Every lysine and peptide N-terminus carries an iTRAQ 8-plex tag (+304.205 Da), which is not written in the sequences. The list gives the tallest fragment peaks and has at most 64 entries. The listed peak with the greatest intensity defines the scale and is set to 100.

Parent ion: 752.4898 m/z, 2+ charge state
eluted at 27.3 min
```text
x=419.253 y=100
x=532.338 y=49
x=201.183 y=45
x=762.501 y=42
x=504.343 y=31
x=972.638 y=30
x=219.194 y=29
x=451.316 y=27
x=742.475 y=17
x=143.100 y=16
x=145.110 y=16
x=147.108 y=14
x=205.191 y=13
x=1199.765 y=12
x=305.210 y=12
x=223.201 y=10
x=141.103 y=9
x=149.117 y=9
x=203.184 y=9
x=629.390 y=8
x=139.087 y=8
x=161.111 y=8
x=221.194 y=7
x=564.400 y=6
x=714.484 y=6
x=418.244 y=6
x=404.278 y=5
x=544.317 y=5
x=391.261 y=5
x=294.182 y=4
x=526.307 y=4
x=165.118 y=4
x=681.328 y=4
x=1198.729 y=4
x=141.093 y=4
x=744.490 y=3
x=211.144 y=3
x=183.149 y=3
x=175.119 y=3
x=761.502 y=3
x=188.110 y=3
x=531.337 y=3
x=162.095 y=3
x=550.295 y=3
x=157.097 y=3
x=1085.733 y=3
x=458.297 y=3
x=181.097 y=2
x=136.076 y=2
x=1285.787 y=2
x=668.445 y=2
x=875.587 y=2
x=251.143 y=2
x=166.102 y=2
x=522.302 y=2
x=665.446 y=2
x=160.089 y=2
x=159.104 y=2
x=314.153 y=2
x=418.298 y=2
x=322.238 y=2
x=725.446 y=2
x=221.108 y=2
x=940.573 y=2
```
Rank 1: NIPIPTLK
Reliability: 99%
Modified residues: only the fixed ones
Molecular formula: C56[13C]14H122N16[15N]2O17
Theoretical neutral mass: 1502.9646 Da
Intensity explained: 54%
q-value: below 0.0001
Peak assignments:
- y(1), 451.316
- y(2), 564.400
- y(3), 665.446
- y(4), 762.501
- y(5), 875.587
- y(6), 972.638
- b(1), 419.253
- b(2), 532.338
- b(3), 629.390
- b(4), 742.475
- b(6), 940.573
- y(4)-H2O, 744.490
- b(4)-NH3, 725.446
- a(1), 391.261
- a(2), 504.343
- a(4), 714.484
- int IP-CO, 183.149
- int IP, 211.144
- intact tag, 305.210

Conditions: Organism(s): Acanthochromis polyacanthus. Sample conditions: material: whole brain; time: juvenile, 5 weeks old; extract: protein, tryptic peptides, SCX fractionated; mixed channels: control and elevated CO2 (short-term, long-term, inter-generational) for sensitive and tolerant parental phenotypes. Protease used: trypsin. Spectra were acquired on Q Exactive HF.